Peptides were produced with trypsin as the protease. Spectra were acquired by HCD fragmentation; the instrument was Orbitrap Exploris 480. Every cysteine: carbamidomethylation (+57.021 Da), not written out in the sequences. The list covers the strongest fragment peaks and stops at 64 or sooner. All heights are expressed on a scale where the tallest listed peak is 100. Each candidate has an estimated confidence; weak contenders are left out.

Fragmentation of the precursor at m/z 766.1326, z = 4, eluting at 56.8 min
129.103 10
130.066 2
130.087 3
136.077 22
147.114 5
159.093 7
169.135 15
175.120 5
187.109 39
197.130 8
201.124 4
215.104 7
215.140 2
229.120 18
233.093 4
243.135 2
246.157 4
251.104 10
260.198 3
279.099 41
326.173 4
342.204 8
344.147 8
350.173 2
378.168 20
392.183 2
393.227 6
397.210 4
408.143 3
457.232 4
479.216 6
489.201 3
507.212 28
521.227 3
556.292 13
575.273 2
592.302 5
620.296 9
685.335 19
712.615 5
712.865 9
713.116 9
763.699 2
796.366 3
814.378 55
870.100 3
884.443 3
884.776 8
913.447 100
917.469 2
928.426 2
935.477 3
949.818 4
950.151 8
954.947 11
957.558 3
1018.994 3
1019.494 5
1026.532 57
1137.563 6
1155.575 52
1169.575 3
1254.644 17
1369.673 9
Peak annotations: 129.103 y1-H2O, 130.087 y1-NH3, 136.077 Y immonium, 147.114 y1, 159.093 W immonium, 187.109 a2, 215.104 b2, 260.198 y2, 712.615 y24 4+, 712.865 y24 4+ iso1, 713.116 y24 4+ iso2, 884.443 y22 3+, 884.776 y22 3+ iso1, 917.469 y23 3+, 949.818 y24 3+, 950.151 y24 3+ iso1, 954.947 y15 2+, 957.558 y8, 1018.994 y16 2+, 1019.494 y16 2+ iso1, 1169.575 y19 2+
First choice: DVPVEALTTVKPYCNEIHAQAQLWLK and a calcium ion in place of two protons (+37.947 Da), position not fixed by the fragments - uncertain, 40%
Precursor neutral mass: 3060.501 Da